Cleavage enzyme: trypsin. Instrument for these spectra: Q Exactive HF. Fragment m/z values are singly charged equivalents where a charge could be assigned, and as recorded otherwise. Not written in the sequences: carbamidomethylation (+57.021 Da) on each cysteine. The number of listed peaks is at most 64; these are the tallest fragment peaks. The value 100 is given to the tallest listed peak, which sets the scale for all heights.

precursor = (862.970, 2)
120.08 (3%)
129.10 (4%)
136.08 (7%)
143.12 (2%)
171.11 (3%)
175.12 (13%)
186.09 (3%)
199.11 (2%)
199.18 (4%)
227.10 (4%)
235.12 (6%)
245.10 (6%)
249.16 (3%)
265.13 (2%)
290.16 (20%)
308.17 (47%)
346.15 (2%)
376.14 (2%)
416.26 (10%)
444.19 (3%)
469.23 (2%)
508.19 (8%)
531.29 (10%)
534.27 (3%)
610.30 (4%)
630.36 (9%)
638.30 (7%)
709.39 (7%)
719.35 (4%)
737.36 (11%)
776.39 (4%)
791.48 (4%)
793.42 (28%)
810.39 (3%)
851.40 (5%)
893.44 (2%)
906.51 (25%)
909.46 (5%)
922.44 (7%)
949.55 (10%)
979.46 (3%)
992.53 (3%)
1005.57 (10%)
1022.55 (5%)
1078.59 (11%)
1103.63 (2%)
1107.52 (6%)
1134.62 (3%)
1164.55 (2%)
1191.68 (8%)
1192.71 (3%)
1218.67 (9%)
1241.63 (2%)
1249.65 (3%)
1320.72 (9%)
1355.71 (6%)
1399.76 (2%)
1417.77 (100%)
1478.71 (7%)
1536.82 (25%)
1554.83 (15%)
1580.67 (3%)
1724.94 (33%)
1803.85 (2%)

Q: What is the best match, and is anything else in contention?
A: AVHPELESAAYGLLVR (prob. 0.99)

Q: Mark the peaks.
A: 1417.77 -> y13, 308.17 -> b3, 1724.94 -> precursor, 1536.82 -> y14-H2O, 290.16 -> b3-H2O, 1554.83 -> y14, 175.12 -> y1, 1078.59 -> y10, 949.55 -> y9, 531.29 -> y10-NH3++, 1320.72 -> y12, 1191.68 -> y11, 136.08 -> Y immonium, 709.39 -> y13++, 235.12 -> int(HP), 227.10 -> int(PE), 791.48 -> y7, 171.11 -> b2, 534.27 -> b5, 1399.76 -> y13-H2O, 199.11 -> int(PE-CO), 143.12 -> a2, 469.23 -> int(PELE)

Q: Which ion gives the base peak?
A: Assignment for m/z 1417.77: y13, i.e. the last 13 residues (PELESAAYGLLVR), charge 1+.

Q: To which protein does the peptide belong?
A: MarR family protein (SRIMR7_12880, A0ABY3Z0G8), residues 46 to 61.

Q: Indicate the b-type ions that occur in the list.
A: b2, b3 and b5.

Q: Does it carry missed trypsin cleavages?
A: Zero missed sites.